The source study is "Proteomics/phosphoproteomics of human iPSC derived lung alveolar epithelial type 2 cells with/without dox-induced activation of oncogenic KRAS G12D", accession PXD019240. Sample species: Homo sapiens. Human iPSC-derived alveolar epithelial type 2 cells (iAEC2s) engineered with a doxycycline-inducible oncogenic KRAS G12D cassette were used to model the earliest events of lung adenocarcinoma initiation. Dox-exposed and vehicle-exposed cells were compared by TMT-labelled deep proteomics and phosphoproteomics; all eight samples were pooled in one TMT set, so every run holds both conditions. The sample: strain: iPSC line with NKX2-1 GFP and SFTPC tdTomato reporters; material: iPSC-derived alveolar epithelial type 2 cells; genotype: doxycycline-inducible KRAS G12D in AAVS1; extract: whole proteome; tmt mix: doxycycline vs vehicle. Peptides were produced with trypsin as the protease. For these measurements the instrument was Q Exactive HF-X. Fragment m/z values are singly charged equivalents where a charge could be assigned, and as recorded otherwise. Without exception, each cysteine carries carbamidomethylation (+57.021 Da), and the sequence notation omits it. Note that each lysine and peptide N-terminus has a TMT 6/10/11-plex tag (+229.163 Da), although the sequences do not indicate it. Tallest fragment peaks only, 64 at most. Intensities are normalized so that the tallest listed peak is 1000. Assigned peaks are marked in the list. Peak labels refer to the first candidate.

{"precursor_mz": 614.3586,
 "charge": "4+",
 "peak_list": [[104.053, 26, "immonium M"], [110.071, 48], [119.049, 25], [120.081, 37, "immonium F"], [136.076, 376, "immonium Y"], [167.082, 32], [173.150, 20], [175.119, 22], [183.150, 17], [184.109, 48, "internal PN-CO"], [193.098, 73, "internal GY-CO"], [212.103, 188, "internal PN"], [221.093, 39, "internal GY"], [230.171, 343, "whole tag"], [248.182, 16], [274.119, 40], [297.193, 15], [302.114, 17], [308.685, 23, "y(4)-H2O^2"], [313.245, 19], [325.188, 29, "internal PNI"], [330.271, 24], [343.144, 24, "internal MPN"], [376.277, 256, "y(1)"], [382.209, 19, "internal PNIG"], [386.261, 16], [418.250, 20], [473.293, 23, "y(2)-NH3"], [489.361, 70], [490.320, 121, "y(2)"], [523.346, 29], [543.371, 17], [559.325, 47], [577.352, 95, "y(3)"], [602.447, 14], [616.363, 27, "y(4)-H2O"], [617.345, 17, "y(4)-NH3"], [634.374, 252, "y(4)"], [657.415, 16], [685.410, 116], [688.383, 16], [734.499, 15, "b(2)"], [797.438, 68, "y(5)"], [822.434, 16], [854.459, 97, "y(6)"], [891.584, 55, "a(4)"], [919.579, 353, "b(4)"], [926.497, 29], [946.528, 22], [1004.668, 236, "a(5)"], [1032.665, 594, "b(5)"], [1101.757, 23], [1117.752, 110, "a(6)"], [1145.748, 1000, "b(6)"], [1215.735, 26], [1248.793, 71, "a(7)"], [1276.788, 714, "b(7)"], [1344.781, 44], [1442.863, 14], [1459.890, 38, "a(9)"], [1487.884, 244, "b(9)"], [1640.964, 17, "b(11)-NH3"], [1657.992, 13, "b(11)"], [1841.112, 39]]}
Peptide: FKGQILMPNIGYGSNK, 99%
Mods: only the fixed ones | Formula: C104[13C]12H187N24[15N]3O28S | Precursor mass error: -0.8 ppm